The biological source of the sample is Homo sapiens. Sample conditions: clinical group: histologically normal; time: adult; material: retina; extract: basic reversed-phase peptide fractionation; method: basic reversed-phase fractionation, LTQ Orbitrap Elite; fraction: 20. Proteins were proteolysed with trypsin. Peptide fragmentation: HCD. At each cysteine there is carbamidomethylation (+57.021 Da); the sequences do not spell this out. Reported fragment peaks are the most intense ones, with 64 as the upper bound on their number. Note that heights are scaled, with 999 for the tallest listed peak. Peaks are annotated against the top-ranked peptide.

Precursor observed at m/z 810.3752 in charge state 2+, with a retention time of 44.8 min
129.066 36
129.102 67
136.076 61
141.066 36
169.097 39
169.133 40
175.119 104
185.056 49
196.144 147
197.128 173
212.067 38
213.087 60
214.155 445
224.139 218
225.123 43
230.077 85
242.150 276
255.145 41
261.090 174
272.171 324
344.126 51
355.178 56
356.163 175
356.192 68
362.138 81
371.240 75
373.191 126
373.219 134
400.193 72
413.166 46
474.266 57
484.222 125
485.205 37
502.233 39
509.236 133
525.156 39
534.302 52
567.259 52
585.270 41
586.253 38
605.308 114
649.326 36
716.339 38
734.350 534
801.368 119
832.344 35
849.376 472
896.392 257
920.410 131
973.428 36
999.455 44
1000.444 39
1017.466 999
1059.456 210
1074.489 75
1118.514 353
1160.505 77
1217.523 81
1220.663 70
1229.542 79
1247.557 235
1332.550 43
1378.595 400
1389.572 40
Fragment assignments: 169.097 -> PA internal; 175.119 -> y1; 214.155 -> a2; 224.139 -> b2-H2O; 225.123 -> b2-NH3; 242.150 -> b2; 261.090 -> ME internal; 344.126 -> MET-H2O internal; 355.178 -> b3-H2O; 356.163 -> b3-NH3; 356.192 -> y3-NH3; 362.138 -> MET internal; 373.191 -> b3; 373.219 -> y3; 413.166 -> PAN(+0.98)E internal; 474.266 -> y4; 484.222 -> b4-H2O; 485.205 -> b4-NH3; 502.233 -> b4; 509.236 -> y9++; 585.270 -> b5-H2O; 586.253 -> b5-NH3; 605.308 -> y5; 716.339 -> y6-H2O; 734.350 -> y6; 801.368 -> precursor-H2O++; 832.344 -> y7-NH3; 849.376 -> y7; 920.410 -> y8; 999.455 -> y9-H2O; 1000.444 -> y9-NH3; 1017.466 -> y9; 1118.514 -> y10; 1229.542 -> y11-H2O; 1247.557 -> y11; 1378.595 -> y12
Candidate: QLMETPAN(+0.98)EMTPTR - 0.95
Molecular formula: C66H110N18O25S2; Calculated mass: 1618.7331 Da; Cleavages seen: 11 of 13; Protein: Cytosol aminopeptidase (LAP3, P28838); Protein positions: 201-214; Observed mass: 1618.736 Da; Order not shown by the fragments: Q1-L2, P12-T13